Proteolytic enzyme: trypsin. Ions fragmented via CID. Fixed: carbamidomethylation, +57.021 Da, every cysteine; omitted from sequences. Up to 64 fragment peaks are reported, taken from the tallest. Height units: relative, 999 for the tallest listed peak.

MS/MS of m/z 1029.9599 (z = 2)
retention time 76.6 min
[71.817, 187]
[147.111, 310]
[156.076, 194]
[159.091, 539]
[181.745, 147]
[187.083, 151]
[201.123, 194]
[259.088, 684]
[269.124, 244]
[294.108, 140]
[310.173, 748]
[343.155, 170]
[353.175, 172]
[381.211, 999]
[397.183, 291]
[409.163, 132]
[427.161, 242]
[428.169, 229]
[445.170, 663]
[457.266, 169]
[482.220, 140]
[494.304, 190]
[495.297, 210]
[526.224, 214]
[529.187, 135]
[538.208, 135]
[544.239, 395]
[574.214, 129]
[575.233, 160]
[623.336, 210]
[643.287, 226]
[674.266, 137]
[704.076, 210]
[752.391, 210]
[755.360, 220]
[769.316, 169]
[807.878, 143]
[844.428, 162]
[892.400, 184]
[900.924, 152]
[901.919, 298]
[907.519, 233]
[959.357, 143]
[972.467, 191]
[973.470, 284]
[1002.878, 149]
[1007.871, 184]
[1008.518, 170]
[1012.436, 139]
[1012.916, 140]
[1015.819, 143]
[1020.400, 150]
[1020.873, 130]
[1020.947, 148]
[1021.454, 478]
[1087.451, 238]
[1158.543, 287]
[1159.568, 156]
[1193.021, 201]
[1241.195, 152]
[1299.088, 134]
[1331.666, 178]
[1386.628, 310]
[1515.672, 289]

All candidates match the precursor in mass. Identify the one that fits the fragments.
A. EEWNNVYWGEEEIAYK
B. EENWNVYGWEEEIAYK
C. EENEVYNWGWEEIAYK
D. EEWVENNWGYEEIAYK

(D)
Matching b and y ions: 10 for A, 8 for B, 8 for C and 16 for D.

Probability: 99%
Fragment annotation: 147.111: y1; 159.091: imm(W); 259.088: b2; 310.173: y2; 381.211: y3; 427.161: b3-H2O; 445.170: b3; 494.304: y4; 526.224: b4-H2O; 544.239: b4; 623.336: y5; 752.391: y6; 769.316: b6-H2O; 807.878: y13^2+; 892.400: y14-NH3^2+; 900.924: y14^2+; 972.467: y8; 1020.947: p-H2O^2+; 1021.454: p-NH3^2+; 1087.451: b8; 1158.543: y9; 1386.628: y11; 1515.672: y12